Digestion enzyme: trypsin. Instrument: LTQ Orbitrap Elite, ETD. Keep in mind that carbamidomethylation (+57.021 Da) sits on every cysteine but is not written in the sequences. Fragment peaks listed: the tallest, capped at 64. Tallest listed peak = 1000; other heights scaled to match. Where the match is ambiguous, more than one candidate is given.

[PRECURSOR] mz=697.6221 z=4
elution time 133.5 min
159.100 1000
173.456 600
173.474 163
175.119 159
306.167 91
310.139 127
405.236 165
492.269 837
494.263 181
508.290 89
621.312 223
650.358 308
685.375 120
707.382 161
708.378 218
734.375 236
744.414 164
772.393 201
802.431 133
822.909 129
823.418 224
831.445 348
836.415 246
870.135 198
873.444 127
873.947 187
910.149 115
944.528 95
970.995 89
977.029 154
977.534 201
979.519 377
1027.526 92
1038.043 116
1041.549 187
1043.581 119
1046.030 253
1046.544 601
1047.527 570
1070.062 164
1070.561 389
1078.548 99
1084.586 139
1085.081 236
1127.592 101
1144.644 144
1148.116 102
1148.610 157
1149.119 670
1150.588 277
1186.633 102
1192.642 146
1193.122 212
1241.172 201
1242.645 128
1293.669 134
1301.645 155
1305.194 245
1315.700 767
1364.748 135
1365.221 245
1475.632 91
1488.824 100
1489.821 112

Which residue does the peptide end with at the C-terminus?
R, that is, arginine.

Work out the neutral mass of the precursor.
A neutral mass of 2786.459 Da follows from (m/z − 1.00728) × 4.

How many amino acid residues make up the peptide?
Length: 24 residues.

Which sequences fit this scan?
YEALRGERPPDLETTVILPESVFR - 99%

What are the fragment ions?
159.10	z1
175.12	y1
306.17	z2
310.14	c2
405.24	z3
492.27	z4
494.26	c4
508.29	y4
621.31	z5
650.36	c5
707.38	c6
744.41	z13^2+
772.39	c13^2+
822.91	c14^2+
823.42	c14^2+ 13C
831.45	z7
836.42	c7
870.14	z23^3+
873.44	c15^2+
873.95	c15^2+ 13C
944.53	z8
977.03	z17^2+
977.53	z17^2+ 13C
979.52	c17^2+
1041.55	z18^2+
1070.06	z19^2+
1070.56	z19^2+ 13C
1084.59	c19^2+
1085.08	c19^2+ 13C
1144.64	z10
1148.12	z20^2+
1148.61	z20^2+ 13C
1149.12	c20^2+
1186.63	c10
1192.64	c21^2+
1301.65	c11
1315.70	c23^2+
1488.82	z13+H
1489.82	z13+H 13C

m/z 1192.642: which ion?
At m/z 1192.642 the ion is c21^2+, which denotes the first 21 residues (YEALRGERPPDLETTVILPES), charge 2+.

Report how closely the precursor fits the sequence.
The calculated value is m/z 697.6223, and the resulting error is -0.4 ppm.

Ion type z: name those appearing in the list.
z1, z2, z3, z4, z5, z7, z8, z10, z13, z17, z18, z19, z20 and z23.